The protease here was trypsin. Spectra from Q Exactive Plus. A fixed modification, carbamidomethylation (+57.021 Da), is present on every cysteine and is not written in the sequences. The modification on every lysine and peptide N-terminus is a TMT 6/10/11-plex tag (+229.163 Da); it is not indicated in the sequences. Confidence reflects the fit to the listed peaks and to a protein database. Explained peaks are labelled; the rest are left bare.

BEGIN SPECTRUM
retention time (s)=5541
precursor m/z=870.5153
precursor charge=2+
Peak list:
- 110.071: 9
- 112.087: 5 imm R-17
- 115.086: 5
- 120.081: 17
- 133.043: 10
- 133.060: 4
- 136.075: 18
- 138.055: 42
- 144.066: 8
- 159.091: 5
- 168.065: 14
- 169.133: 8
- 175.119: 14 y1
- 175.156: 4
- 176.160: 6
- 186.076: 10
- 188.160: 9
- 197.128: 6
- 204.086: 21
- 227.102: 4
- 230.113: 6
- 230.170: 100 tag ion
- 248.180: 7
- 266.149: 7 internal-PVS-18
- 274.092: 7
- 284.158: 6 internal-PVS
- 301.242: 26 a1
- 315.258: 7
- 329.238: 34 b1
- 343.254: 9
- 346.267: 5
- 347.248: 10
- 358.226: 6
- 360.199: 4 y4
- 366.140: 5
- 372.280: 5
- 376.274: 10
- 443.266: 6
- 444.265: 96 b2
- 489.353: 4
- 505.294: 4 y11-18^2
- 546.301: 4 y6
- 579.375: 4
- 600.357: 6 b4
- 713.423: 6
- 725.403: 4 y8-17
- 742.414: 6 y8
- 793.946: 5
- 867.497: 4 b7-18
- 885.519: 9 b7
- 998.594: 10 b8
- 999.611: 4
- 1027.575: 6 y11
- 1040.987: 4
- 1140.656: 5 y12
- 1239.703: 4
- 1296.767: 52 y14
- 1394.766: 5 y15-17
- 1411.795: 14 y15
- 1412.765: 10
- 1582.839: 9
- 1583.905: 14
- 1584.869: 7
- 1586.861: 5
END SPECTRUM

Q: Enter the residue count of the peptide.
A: Length: 16 residues.

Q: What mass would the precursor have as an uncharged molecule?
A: 1739.016 Da, from (m/z − 1.00728) × 2.

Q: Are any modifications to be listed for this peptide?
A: Yes, as follows: deamidation on N2.

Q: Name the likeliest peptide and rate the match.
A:
- VN[Deamidated]GVLTALPVSVAGGR 99%

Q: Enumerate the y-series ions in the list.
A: y1, y4, y6, y8, y11, y12, y14 and y15.

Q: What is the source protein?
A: Fc gamma binding protein (FCGBP, A0A3Q2I7S8), residues 1455 to 1470.

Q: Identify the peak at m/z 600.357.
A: That peak, m/z 600.357, is b4: the first 4 residues (VNGV), charge 1+.

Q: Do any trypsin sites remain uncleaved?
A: Zero.